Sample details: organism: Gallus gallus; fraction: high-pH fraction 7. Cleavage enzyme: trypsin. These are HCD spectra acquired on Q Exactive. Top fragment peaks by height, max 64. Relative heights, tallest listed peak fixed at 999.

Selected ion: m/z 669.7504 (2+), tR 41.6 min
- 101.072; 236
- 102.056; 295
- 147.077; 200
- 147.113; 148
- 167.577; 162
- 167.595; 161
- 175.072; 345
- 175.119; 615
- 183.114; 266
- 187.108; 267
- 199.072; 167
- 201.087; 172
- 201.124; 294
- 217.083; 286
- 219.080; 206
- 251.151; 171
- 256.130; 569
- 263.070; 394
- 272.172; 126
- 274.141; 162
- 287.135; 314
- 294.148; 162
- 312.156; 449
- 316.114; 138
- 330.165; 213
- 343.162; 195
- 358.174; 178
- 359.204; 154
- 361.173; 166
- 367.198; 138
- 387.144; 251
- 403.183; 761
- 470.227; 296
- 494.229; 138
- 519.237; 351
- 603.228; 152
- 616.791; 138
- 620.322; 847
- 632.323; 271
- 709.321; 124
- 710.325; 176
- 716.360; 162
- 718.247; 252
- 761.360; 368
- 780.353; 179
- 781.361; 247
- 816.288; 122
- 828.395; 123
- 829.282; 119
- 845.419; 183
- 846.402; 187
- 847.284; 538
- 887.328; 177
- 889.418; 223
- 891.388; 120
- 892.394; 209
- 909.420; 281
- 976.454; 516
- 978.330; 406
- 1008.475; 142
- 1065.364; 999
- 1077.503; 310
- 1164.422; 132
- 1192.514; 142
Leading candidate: SSVSMEDTDHAC(+57.02)
Match probability: 0.99
Modifications: carbamidomethylation on C12
Chemical formula: C50H79N15O24S2
Monoisotopic mass: 1337.4864 Da
Bond coverage: 7 of 11
Observed mass: 1337.486 Da
Residues whose order the peaks leave open: T8-D9, H10-C12
Marked peaks: 387.144 is y3 | 603.228 is y5 | 718.247 is y6 | 847.284 is y7 | 978.330 is y8 | 1065.364 is y9 | 1164.422 is y10 | 175.072 is b2 | 274.141 is b3 | 361.173 is b4 | 829.282 is y7-H2O | 256.130 is b3-H2O | 343.162 is b4-H2O | 147.077 is a2 | 102.056 is imm(E)
Probably co-isolated: M(+15.99)DTSQEIC(+57.02)SPR (2+), giving 175.119 is y1 | 263.070 is b2 | 272.172 is y2 | 359.204 is y3 | 519.237 is y4 | 632.323 is y5 | 761.360 is y6 | 889.418 is y7 | 976.454 is y8 | 1077.503 is y9